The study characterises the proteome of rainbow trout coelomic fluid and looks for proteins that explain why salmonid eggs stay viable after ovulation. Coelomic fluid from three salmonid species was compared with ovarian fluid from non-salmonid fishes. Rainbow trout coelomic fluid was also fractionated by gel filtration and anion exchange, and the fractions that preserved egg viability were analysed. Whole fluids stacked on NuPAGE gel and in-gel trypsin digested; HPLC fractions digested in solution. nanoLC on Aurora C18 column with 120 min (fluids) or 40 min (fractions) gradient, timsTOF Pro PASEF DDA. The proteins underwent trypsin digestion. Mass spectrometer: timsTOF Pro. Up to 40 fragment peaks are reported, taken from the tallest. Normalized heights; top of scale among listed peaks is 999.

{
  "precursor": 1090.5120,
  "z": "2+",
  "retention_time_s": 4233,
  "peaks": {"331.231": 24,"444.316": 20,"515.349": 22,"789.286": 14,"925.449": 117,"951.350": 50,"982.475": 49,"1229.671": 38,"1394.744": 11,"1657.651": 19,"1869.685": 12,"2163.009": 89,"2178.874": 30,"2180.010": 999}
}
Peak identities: 331.231 = y3; 444.316 = y4; 515.349 = y5; 1229.671 = y12; 925.449 = y17 2+; 982.475 = y18 2+; 951.350 = b8; 2180.010 = prec
Top candidate: TDNPAEC(+57.02)YGGTEEQLALAIK (highly likely)
Modified residues: carbamidomethylation on C7
Theoretical neutral mass: 2179.0103 Da
Mass error: -0.4 ppm
Precursor neutral mass: 2179.009 Da
Order not shown by the fragments: T1-D2, P4-Y8, G9-L15, A18-K20